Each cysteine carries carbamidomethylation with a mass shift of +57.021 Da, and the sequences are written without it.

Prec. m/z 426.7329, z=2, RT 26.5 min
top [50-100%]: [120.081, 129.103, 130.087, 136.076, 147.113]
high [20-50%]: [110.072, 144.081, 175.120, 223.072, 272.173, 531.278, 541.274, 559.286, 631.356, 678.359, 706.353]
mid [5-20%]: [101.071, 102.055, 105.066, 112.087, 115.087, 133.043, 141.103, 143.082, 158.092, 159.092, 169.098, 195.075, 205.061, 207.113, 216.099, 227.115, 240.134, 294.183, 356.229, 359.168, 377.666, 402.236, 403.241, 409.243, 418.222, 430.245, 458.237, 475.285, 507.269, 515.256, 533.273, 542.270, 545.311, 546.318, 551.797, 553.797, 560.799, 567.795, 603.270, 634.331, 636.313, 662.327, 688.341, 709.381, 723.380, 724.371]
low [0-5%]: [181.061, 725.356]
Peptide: SRDVTFK - fairly confident
Modifications: none; Elemental formula: C37H61N11O12; Theoretical neutral mass: 851.4501 Da; Error: +1.3 ppm; Backbone bonds with an ion: 4 of 6; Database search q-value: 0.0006; Observed mass: 851.451 Da
Peaks accounted for: 129.103 = y1-18 | 120.081 = imm(F) | 147.113 = y1 | 130.087 = y1-17 | 559.286 = b5 | 678.359 = a6 | 706.353 = b6 | 541.274 = b5-18 | 359.168 = b3 | 294.183 = y2 | 458.237 = b4 | 227.115 = b2-17 | 112.087 = imm(R-17) | 430.245 = a4 | 418.222 = prec-17(2+) | 688.341 = b6-18

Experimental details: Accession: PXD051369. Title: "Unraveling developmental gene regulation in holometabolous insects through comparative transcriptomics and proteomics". Species: Bombyx mori. Sample details: material: whole animal; time: pupa, day 3 post-pupation; stage: pupa. The enzyme used for digestion was trypsin. Spectra were acquired by HCD fragmentation; the instrument was Orbitrap Exploris 480.